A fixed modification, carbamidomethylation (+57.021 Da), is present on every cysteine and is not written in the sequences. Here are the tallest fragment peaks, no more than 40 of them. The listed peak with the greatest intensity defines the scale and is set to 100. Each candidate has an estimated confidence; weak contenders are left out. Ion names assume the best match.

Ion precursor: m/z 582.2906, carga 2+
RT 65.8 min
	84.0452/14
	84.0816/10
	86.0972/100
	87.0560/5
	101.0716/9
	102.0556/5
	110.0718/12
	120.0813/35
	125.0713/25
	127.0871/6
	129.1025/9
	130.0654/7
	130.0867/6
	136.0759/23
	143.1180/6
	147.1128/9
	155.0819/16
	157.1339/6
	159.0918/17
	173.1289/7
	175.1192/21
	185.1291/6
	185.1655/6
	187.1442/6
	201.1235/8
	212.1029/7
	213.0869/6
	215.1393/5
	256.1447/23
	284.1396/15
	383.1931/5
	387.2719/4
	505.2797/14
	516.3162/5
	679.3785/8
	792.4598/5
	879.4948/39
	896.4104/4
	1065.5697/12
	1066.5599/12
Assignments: 147.1128 [y(1)] | 505.2797 [y(4)] | 896.4104 [y(7)] | 155.0819 [b(2)] | 383.1931 [b(4)] | 129.1025 [y(1)-H2O] | 130.0867 [y(1)-NH3] | 127.0871 [a(2)] | 84.0452 [imm E-H2O] | 84.0816 [imm K-NH3] | 86.0972 [imm L/I] | 87.0560 [imm N] | 102.0556 [imm E] | 120.0813 [imm F]
Best match: PGLDFEPNFK (confidence 80%)

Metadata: Cleaved with trypsin. Method used for fragmentation: HCD.